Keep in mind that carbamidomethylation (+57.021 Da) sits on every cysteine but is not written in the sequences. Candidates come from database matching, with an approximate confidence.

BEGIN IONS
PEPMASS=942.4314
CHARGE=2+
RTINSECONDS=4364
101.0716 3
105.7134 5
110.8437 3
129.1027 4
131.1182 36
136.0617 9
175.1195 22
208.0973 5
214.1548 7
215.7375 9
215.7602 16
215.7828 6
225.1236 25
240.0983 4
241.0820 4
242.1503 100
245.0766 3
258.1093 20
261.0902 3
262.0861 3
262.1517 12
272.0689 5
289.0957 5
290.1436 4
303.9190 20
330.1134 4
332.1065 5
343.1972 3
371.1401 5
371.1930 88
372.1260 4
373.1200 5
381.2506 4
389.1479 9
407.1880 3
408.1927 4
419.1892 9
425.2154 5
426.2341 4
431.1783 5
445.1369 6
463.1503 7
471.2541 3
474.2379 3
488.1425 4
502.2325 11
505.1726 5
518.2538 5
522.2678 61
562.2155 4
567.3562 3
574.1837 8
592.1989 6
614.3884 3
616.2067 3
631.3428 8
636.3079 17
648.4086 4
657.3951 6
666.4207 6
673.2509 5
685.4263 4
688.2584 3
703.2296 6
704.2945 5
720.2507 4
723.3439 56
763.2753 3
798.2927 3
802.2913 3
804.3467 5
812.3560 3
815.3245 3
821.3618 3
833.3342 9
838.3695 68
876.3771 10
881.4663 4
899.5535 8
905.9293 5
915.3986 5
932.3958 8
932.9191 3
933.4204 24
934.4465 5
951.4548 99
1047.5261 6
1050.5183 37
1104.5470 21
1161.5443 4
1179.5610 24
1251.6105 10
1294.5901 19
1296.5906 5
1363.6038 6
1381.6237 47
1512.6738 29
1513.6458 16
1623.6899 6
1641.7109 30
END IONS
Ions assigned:
175.12 y1 +R
262.15 y2 +S
425.22 y3 +Y
522.27 y4 +P
636.31 y5 +N
723.34 y6 +S
838.37 y7 +D
951.45 y8 +L
1050.52 y9 +V
1179.56 y10 +E
1294.59 y11 +D
1381.62 y12 +S
1512.67 y13 +M
1641.71 y14 +E
821.36 y14^2+
242.15 b2 +IQ
371.19 b3 +E
502.23 b4 +M
704.29 b6 +SD
833.33 b7 +E
932.40 b8 +V
408.19 y3-NH3
1161.54 y10-H2O
1363.60 y12-H2O
1623.69 y14-H2O
812.36 y14-H2O^2+
876.38 y15-H2O^2+
225.12 b2-NH3
815.32 b7-H2O
214.15 a2
343.20 a3
474.24 a4
932.92 precursor-H2O^2+
933.42 precursor-NH3^2+
240.10 int QE-H2O
245.08 int DE
258.11 int QE
261.09 int EM
332.11 int SDE
371.14 int QEM-H2O
389.15 int QEM
431.18 int SDEV
463.15 int EMSD
101.07 imm. Q
Peptide call: IQEMSDEVLDSNPYSR at M+1 (prob. 90%)
Modified residues: none; Calculated mass: 1881.8415 Da; Cleavages seen: 14 of 15; Neutral mass: 1882.848 Da (M+1 peak); Residues the ladder does not order: I1-Q2

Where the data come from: Origin (species): Mus musculus. Experimental condition: genotype: wild type; health: healthy. Protein cleavage by trypsin. Spectra from Q Exactive HF-X, fragmentation method HCD.